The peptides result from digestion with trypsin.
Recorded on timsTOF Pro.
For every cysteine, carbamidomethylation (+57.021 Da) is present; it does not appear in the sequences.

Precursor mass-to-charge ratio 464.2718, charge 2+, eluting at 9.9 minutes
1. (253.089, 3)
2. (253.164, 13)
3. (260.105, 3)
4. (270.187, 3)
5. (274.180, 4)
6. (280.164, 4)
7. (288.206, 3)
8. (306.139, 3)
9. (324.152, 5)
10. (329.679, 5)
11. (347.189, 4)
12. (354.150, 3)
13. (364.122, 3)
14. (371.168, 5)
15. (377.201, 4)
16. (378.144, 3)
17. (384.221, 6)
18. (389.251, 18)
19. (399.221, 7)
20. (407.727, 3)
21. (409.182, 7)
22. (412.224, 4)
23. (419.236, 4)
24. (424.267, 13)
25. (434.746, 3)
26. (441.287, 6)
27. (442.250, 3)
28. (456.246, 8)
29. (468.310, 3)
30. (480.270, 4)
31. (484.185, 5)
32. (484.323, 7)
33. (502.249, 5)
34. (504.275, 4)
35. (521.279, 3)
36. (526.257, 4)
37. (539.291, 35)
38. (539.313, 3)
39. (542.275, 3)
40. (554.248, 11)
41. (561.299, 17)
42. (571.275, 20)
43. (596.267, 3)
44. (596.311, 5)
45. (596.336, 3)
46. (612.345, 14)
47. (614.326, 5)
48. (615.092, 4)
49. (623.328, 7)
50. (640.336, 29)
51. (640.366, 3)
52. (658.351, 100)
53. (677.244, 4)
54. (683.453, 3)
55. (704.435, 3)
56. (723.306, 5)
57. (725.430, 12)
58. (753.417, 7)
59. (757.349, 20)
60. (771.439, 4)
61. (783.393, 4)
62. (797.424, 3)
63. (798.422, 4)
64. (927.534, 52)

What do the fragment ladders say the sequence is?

The precursor appears at m/z 464.2718 with charge 2+; its neutral mass is 926.529 Da.

y series, read from the C-terminus, starting from water plus a proton (19.018):
y2 288.206: +269.188 = possibly L/I + R (order not shown)
y3 389.251: +101.045 = T
y4 504.275: +115.024 = D
y5 561.299: +57.024 = G
y6 658.351: +97.052 = P
MH+ - last y ion: 269.19 = possibly L/I + R (order not shown)

Reading the b ions from the N-terminus, with a proton (1.007) as the start:
b2 270.187: +269.180 = possibly L/I + R (order not shown)
b4 424.267: +154.080 = possibly G + P (order not shown)
b5 539.291: +115.024 = D
b6 640.336: +101.045 = T
b7 753.417: +113.081 = L/I
Difference between MH+ less water and the last b ion: 156.11 = R

That gives [269.180 Da]PGDTLR; these steps do not settle the rest. Each L may be isoleucine.

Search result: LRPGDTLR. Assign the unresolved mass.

269.180 = LR (calculated 269.185)
Total: 926.530 Da calculated, 926.529 Da from the precursor.

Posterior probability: 99%
Matched peaks:
253.16: b2-NH3
270.19: b2
288.21: y2
329.68: y6 2+
389.25: y3
399.22: y7-NH3 2+
407.73: y7 2+
424.27: b4
504.28: y4
521.28: b5-H2O
539.29: b5
561.30: y5
612.35: a6
640.34: b6
658.35: y6
725.43: a7
753.42: b7
797.42: y7-NH3
927.53: p